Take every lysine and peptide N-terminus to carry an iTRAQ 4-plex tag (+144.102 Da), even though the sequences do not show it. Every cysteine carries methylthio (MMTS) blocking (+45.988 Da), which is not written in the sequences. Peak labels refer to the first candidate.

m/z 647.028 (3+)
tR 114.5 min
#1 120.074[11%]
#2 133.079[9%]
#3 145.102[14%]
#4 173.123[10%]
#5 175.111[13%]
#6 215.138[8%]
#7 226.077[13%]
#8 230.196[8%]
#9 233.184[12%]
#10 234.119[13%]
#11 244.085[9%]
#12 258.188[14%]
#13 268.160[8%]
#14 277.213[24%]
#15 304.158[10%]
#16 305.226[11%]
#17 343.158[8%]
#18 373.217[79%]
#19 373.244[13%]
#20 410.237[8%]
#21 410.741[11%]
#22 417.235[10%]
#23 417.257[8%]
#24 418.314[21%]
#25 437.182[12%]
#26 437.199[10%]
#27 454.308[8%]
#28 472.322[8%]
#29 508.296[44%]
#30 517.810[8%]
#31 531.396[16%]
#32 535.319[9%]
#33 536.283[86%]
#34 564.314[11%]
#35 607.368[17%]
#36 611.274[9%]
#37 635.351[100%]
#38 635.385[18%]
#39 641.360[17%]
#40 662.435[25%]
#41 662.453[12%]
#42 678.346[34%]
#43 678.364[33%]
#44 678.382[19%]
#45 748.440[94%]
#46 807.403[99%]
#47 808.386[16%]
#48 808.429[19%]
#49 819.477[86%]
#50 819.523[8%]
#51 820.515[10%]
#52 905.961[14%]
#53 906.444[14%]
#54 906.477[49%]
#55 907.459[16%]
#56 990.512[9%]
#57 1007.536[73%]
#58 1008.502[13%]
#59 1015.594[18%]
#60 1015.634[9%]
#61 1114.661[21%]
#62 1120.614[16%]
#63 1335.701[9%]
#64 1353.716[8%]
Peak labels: {"304.16": "y2 +ER", "564.31": "y4 +FL", "678.36": "y5 +N", "807.40": "y6 +E", "906.48": "y7 +V", "1120.61": "y9 +LT", "373.22": "b2 +LD", "536.28": "b3 +Y", "635.35": "b4 +V", "748.44": "b5 +L", "819.48": "b6 +A", "1015.59": "b8-H2O", "1114.66": "b9-H2O", "230.20": "a1", "508.30": "a3", "641.36": "prec-NH3^3", "215.14": "internal-LT"}
Proposed peptide: LDYVLALTVENFLER
Match confidence: almost certain, 99%
Mods: only the fixed ones; Molecular formula: C87[13C]3H143N20[15N]O26; Matched intensity: 54%

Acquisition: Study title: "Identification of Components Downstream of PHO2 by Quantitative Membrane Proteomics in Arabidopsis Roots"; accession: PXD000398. The sample was sourced from Arabidopsis thaliana. Sample conditions: material: root; fraction: SCX fraction 48. Peptides were generated by digestion with trypsin. What were the spectra measured on? TripleTOF 5600.